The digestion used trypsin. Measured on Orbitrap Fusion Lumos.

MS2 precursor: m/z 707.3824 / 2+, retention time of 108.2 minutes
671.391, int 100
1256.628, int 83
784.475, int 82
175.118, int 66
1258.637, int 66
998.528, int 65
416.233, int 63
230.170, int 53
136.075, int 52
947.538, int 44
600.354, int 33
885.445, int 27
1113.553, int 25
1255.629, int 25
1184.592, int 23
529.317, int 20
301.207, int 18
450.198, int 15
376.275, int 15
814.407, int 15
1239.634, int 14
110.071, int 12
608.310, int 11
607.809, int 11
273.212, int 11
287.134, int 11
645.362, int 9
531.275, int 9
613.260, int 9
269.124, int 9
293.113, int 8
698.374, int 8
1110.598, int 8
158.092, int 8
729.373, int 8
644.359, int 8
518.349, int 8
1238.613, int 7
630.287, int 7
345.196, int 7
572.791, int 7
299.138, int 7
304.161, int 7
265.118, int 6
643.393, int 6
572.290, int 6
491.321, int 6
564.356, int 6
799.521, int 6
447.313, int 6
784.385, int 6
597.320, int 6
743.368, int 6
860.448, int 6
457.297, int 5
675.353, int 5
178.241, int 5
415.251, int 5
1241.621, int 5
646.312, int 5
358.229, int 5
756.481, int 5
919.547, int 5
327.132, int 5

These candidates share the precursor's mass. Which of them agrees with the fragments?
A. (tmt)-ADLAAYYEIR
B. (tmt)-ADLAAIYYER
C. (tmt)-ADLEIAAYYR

Answer: B ((tmt)-ADLAAIYYER).

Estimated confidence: 0.99
Annotated peaks: 136.08 (imm(Y)), 158.09 (y1-17), 175.12 (y1), 230.17 (whole tag), 265.12 (int. YE-28), 273.21 (a1), 287.13 (y2-17), 293.11 (int. YE), 299.14 (int. YY-28), 301.21 (b1), 304.16 (y2), 327.13 (int. YY), 416.23 (b2), 450.20 (y3-17), 529.32 (b3), 600.35 (b4), 613.26 (y4-17), 630.29 (y4), 643.39 (a5), 671.39 (b5), 698.37 (parent-18^2), 743.37 (y5), 756.48 (a6), 784.48 (b6), 814.41 (y6), 885.45 (y7), 919.55 (a7), 947.54 (b7), 998.53 (y8), 1110.60 (b8), 1113.55 (y9), 1239.63 (b9)